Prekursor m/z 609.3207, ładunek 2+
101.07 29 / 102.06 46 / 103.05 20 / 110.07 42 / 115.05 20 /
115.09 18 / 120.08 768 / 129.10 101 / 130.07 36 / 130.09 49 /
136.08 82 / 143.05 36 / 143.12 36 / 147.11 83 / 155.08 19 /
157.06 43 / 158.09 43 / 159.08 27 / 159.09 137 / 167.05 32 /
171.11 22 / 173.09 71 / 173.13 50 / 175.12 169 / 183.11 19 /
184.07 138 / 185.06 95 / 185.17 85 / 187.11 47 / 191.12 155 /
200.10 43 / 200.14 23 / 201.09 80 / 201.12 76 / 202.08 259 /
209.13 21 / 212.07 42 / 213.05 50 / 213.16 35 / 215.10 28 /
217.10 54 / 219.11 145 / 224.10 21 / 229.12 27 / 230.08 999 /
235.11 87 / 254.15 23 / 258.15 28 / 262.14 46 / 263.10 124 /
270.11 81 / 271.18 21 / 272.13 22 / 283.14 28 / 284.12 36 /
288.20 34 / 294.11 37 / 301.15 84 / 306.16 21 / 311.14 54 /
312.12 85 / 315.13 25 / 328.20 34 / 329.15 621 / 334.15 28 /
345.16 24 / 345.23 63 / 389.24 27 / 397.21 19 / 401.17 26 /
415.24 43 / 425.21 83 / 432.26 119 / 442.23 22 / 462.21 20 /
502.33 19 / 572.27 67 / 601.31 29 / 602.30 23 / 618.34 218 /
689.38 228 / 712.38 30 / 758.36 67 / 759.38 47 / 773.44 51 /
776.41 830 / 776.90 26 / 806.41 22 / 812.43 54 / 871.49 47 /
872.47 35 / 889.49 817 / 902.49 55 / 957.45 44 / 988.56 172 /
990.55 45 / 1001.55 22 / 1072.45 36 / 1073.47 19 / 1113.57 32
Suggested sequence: NDVLSAWSGIR, probability 0.99
Formula: C53H84N16O17 | Share of listed intensity explained: 62% | Backbone bonds with an ion: 9 of 10 | From protein: Glycerol-3-phosphate dehydrogenase (GUT2, A0A1D8PMP1) | Measured neutral mass: 1216.627 Da | Order taken from the database: N1-D2
Ion assignments:
143.12 int GI-CO
158.09 y1-NH3
159.08 int SA
159.09 immonium W
171.11 int GI
173.13 int LS-CO
175.12 y1
183.11 int LS-H2O
185.17 int VL-CO
187.11 int DV-CO
201.12 int LS
202.08 a2
212.07 b2-H2O
213.05 b2-NH3
213.16 int VL
215.10 int DV
230.08 b2
258.15 int SGI
271.18 y2-NH3
288.20 y2
301.15 a3
311.14 b3-H2O
312.12 b3-NH3
328.20 y3-NH3
329.15 b3
345.16 int SAW
345.23 y3
415.24 y4-NH3
425.21 b4-NH3
432.26 y4
442.23 b4
601.31 y5-NH3
618.34 y5
689.38 y6
759.38 y7-NH3
776.41 y7
871.49 y8-H2O
872.47 y8-NH3
889.49 y8
988.56 y9

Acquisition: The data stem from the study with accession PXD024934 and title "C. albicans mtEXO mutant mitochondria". The material is from Candida albicans. Sample details: material: isolated mitochondria; extract: FASP trypsin digest. The protein sample was treated with trypsin for digestion. MS2 spectra: HCD, acquired on LTQ Orbitrap Elite.